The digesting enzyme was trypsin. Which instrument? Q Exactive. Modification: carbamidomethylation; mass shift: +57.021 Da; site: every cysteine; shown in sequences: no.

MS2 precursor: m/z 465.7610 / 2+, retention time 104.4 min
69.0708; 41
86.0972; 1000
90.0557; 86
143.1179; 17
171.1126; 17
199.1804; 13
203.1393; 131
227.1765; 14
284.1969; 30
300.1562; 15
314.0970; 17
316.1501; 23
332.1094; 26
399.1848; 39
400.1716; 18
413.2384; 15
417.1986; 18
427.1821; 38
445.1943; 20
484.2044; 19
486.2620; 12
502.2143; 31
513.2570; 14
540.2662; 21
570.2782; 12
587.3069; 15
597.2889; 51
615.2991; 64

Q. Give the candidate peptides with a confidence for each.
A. ESDILGIIA
Confidence in the match: 0.98

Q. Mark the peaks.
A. y(1) 90.0557, y(2) 203.1393, b(3) 332.1094, b(4) 445.1943, b(6) 615.2991, b(3)-H2O 314.0970, b(4)-H2O 427.1821, b(5)-H2O 540.2662, b(6)-H2O 597.2889, a(4) 417.1986, a(6) 587.3069, LG-CO internal 143.1179, LG internal 171.1126, IL-CO internal 199.1804, IL internal 227.1765, ILG internal 284.1969, SDI internal 316.1501, L/I immonium 86.0972

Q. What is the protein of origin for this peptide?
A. Co-chaperonin GroES (groES, Q9Z463), residues 87 to 95.

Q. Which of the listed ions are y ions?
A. y1 and y2.